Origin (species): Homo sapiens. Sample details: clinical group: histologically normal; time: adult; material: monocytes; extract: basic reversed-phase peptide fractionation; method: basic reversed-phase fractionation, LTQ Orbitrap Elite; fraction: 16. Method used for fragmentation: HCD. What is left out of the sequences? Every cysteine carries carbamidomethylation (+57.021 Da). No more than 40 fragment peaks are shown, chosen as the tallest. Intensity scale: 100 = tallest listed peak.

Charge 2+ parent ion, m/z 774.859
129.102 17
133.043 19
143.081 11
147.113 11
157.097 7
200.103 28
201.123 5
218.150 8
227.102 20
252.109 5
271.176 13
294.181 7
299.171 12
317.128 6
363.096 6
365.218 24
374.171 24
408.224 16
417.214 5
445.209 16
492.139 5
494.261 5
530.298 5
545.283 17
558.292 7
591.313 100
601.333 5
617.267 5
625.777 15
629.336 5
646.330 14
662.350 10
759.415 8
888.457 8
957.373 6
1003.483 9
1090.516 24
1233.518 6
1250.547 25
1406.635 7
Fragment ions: y1 = 147.113, y2 = 294.181, y3 = 408.224, y4 = 545.283, y5 = 646.330, y6 = 759.415, y7 = 888.457, y8 = 1003.483, y9 = 1090.516, y10 = 1250.547, y10^2 = 625.777, y12 = 1406.635, b1 = 143.081, b2 = 200.103, b3 = 299.171, y1-H2O = 129.102, y10-NH3 = 1233.518, y10-NH3^2 = 617.267, a3 = 271.176, internal-GV = 157.097, internal-HN = 252.109, internal-GVC = 317.128, internal-CSD = 363.096, internal-CSDE = 492.139, immonium C(cam) = 133.043
Ranked matches:
  [Carbamyl]-VGVCSDELTHNFK	very strong, 99%
Protein: Choline-phosphate cytidylyltransferase A (PCYT1A, P49585)
Order not shown by the fragments: none